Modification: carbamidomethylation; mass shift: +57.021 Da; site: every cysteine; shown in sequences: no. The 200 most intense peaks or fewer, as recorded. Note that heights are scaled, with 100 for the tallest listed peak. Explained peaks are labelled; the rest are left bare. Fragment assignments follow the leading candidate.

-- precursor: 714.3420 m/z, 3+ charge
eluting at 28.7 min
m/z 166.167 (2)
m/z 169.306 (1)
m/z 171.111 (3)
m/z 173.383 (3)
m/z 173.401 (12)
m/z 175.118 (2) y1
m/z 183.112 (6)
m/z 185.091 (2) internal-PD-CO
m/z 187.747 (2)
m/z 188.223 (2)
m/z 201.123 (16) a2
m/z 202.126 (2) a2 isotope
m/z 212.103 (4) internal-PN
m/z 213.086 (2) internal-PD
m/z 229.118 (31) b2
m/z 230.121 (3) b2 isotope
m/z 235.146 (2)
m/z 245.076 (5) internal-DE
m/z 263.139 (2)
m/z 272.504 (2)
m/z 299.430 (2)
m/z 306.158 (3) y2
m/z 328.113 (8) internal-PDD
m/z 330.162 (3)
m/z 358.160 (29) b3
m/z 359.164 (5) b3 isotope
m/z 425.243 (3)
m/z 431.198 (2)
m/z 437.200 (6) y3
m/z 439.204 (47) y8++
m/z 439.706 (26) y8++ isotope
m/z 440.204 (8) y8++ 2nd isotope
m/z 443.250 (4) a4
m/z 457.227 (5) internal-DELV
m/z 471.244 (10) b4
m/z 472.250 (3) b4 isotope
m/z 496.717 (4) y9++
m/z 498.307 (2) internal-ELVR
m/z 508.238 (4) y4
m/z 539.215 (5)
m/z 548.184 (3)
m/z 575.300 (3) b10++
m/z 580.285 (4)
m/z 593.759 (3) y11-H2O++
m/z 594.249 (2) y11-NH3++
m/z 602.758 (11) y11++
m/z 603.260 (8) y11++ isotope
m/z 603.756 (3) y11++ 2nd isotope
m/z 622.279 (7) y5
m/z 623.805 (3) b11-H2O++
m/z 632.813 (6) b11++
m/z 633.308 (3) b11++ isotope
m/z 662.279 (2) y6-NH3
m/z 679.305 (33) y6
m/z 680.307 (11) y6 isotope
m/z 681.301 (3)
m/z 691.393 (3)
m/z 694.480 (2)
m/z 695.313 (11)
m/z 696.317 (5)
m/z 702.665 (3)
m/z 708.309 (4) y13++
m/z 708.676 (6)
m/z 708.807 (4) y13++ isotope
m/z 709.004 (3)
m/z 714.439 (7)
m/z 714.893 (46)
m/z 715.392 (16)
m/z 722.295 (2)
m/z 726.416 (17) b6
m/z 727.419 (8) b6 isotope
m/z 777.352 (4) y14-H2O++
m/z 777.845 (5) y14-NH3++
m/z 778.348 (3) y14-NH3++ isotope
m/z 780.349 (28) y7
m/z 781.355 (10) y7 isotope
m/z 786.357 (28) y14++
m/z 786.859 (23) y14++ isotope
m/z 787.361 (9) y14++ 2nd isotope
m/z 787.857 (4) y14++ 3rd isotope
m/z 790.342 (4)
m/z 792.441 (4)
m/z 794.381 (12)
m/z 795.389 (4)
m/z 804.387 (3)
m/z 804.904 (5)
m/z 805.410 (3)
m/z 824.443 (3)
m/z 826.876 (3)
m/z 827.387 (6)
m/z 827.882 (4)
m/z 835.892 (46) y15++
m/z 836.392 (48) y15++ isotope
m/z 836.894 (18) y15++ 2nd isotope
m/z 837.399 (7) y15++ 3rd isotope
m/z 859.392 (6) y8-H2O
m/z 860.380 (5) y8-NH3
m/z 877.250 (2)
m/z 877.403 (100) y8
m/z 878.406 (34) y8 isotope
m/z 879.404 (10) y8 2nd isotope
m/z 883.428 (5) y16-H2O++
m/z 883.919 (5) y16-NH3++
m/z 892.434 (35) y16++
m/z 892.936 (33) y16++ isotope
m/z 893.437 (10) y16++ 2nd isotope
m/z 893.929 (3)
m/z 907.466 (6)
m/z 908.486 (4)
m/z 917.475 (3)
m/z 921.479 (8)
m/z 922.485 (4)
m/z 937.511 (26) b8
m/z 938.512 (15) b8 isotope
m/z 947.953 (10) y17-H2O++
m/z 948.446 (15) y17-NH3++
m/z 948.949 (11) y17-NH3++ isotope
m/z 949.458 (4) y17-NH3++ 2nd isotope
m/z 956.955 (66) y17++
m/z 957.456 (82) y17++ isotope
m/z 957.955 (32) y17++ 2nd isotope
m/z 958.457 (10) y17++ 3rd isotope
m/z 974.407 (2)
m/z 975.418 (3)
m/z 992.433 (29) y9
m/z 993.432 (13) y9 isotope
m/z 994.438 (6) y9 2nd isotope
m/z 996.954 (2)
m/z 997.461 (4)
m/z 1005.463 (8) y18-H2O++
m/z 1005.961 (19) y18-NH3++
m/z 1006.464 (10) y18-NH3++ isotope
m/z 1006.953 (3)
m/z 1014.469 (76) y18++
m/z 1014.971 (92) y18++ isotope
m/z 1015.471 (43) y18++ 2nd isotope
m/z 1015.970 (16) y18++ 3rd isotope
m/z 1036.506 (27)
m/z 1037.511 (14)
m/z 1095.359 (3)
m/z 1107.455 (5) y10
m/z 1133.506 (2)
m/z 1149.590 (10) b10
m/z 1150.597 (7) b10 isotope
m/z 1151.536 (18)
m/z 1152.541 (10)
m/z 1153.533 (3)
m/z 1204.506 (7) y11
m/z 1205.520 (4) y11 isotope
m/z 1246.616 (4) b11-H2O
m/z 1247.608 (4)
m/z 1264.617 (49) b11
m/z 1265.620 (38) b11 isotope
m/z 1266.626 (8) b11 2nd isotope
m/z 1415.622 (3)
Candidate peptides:
1. IDELVRPNPDDPTGNAMMR [99%]
Elemental formula: C88H145N27O31S2; Intensity explained: 82%; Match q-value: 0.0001; Protein match: Isoleucine--tRNA ligase (ileS, A0A0D8FWJ5); Residues: 523-541; Neutral mass: 2140.004 Da

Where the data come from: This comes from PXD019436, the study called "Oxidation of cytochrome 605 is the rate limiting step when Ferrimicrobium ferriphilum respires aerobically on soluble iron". organism=Ferrimicrobium acidiphilum DSM 19497. Sample conditions: run type: fraction series; strain: DSM 19497; material: cells; fraction: basic reverse phase fraction 08. Enzyme: trypsin. Instrument: Orbitrap Fusion; fragmentation: HCD.